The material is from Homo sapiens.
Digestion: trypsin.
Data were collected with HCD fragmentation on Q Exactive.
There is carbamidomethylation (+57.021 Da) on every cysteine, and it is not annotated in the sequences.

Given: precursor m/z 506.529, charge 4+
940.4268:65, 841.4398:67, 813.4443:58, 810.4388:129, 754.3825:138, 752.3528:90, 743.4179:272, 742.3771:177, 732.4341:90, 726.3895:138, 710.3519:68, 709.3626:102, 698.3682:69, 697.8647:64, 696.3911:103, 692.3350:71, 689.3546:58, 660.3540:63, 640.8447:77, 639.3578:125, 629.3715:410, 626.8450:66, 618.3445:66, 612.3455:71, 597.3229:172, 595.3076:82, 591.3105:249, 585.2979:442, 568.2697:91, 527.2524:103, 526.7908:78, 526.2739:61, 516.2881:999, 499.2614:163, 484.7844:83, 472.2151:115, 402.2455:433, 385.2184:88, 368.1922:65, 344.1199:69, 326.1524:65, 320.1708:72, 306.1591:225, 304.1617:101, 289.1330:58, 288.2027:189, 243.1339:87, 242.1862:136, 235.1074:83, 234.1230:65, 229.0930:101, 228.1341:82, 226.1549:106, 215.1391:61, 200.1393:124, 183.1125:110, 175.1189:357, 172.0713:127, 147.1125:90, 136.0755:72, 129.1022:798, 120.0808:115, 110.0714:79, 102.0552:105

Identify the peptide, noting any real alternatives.
IKNNDPKLEEVNLNNIR
Posterior probability: 0.98

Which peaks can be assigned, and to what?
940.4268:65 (?), 841.4398:67 (?), 813.4443:58 (?), 810.4388:129 (b7), 754.3825:138 (?), 752.3528:90 (?), 743.4179:272 (y6), 742.3771:177 (?), 732.4341:90 (?), 726.3895:138 (y6-NH3), 710.3519:68 (?), 709.3626:102 (?), 698.3682:69 (b12^2 iso1), 697.8647:64 (b12^2), 696.3911:103 (internal PKLEEV), 692.3350:71 (?), 689.3546:58 (b12-NH3^2), 660.3540:63 (?), 640.8447:77 (b11^2), 639.3578:125 (?), 629.3715:410 (y5), 626.8450:66 (?), 618.3445:66 (?), 612.3455:71 (y5-NH3), 597.3229:172 (internal PKLEE), 595.3076:82 (?), 591.3105:249 (b10^2), 585.2979:442 (b5), 568.2697:91 (b5-NH3), 527.2524:103 (?), 526.7908:78 (b9^2), 526.2739:61 (?), 516.2881:999 (y4), 499.2614:163 (y4-NH3), 484.7844:83 (?), 472.2151:115 (internal KNND), 402.2455:433 (y3), 385.2184:88 (y3-NH3), 368.1922:65 (?), 344.1199:69 (internal NND), 326.1524:65 (?), 320.1708:72 (?), 306.1591:225 (?), 304.1617:101 (?), 289.1330:58 (?), 288.2027:189 (y2), 243.1339:87 (internal LE), 242.1862:136 (b2), 235.1074:83 (?), 234.1230:65 (?), 229.0930:101 (internal NN), 228.1341:82 (internal NL), 226.1549:106 (internal PK), 215.1391:61 (internal LE-CO), 200.1393:124 (internal NL-CO), 183.1125:110 (?), 175.1189:357 (y1), 172.0713:127 (?), 147.1125:90 (?), 136.0755:72 (?), 129.1022:798 (?), 120.0808:115 (?), 110.0714:79 (?), 102.0552:105 (imm. E)

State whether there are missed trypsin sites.
After K2 and K7; 2 in total.

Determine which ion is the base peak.
The peak at m/z 516.2881 belongs to y4, i.e. the last 4 residues (NNIR), charge 1+.

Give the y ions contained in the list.
y1, y2, y3, y4, y5 and y6.

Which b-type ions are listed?
b2, b5, b7, b9, b10, b11 and b12.